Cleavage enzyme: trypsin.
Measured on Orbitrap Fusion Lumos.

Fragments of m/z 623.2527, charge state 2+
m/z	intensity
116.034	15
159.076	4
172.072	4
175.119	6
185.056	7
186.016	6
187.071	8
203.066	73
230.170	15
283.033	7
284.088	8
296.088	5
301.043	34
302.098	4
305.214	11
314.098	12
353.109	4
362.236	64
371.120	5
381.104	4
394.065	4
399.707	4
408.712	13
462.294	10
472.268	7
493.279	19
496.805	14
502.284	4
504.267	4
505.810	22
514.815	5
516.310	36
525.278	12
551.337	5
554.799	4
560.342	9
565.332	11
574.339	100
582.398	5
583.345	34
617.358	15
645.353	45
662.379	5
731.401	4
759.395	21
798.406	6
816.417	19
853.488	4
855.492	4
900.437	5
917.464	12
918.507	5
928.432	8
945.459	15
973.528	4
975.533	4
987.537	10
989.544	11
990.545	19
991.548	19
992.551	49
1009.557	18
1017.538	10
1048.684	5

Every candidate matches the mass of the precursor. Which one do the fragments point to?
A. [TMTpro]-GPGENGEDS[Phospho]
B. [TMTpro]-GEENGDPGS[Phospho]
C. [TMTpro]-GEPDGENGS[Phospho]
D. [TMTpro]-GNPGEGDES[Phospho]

The peptide is [TMTpro]-GPGENGEDS[Phospho] (A). b and y ion matches: 8 for A, 2 for B, 2 for C and 4 for D.

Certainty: firm, 99%
Peak identities: y1 at 186.016 | y2 at 301.043 | b1 at 362.236 | b3 at 516.310 | b4 at 645.353 | b5 at 759.395 | b6 at 816.417 | b7 at 945.459 | y2-98 at 203.066 | y2-18 at 283.033 | b6-18 at 798.406 | b7-17 at 928.432 | a4 at 617.358 | a5 at 731.401 | a7 at 917.464 | int(GED-18) at 284.088 | int(GED) at 302.098 | tag ion at 305.214